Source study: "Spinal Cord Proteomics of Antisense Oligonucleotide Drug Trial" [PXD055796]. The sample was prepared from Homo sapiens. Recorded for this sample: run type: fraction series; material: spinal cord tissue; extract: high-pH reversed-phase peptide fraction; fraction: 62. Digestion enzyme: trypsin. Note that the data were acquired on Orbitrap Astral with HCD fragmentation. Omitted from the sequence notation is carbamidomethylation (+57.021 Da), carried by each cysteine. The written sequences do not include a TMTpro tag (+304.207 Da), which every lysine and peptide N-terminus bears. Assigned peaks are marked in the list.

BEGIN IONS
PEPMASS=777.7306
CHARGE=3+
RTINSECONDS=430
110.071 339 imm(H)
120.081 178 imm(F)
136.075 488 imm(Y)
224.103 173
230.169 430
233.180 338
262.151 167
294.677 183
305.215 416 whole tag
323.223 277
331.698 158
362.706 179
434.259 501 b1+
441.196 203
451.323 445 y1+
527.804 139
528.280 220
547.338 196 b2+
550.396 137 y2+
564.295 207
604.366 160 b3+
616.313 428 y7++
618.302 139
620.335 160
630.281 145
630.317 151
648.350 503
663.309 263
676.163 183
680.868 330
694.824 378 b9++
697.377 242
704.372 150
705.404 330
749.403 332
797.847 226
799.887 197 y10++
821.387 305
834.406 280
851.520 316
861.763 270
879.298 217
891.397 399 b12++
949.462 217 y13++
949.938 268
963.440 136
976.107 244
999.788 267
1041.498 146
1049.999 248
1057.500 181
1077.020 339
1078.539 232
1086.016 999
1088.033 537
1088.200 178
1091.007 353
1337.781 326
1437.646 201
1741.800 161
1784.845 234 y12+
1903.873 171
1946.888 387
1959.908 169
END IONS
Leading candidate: ELGEYGFHEYTEVK and a sodium ion in place of a proton (+21.982 Da), position not fixed by the fragments 0.90
Protein match: Aldehyde dehydrogenase 1A1 (ALDH1A1, P00352)
Taxon: Homo sapiens